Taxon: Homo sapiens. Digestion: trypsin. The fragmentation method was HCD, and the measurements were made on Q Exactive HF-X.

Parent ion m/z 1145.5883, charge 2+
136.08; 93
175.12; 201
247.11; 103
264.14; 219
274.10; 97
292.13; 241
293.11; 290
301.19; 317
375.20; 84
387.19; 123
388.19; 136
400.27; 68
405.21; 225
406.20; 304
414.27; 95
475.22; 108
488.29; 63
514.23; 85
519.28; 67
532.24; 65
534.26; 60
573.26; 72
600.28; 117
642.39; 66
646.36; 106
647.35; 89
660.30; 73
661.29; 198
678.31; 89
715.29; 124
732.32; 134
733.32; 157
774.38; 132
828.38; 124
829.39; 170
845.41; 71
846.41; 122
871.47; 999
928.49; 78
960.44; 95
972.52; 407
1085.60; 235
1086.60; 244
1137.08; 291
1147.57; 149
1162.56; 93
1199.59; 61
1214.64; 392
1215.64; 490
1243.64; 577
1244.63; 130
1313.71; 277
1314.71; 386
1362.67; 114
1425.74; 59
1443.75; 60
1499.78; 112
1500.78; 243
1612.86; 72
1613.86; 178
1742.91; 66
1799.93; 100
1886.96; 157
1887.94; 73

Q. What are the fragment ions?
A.
175.12: y1 +R
375.20: y3 +AE
488.29: y4 +L
646.36: y6 +GT
871.47: y8 +PQ
972.52: y9 +T
1085.60: y10 +L
1214.64: y11 +E
1313.71: y12 +V
1499.78: y13 +E(+57.02)
1612.86: y14 +L
292.13: b2 +QY
405.21: b3 +L
678.31: b6 +SGE
388.19: b3-17
475.22: b4-17
532.24: b5-17
660.30: b6-18
661.29: b6-17
774.38: b7-17
960.44: b8-17
264.14: a2
1137.08: precursor-17^2
274.10: int SGE
387.19: int LSGE
136.08: immonium Y
1086.60: y10 M+1
1215.64: y11 M+1
1314.71: y12 M+1

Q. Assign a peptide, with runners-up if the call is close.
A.
- QYLSGELE(+57.02)VELTPQGTLAER (high)

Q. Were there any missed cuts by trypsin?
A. Zero missed sites.

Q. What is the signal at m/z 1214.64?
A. The identity of the m/z 1214.64 peak is y11: the last 11 residues (ELTPQGTLAER), charge 1+.

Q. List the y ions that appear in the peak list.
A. y1, y3, y4, y6, y8, y9, y10, y11, y12, y13 and y14.

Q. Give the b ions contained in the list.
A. b2, b3 and b6.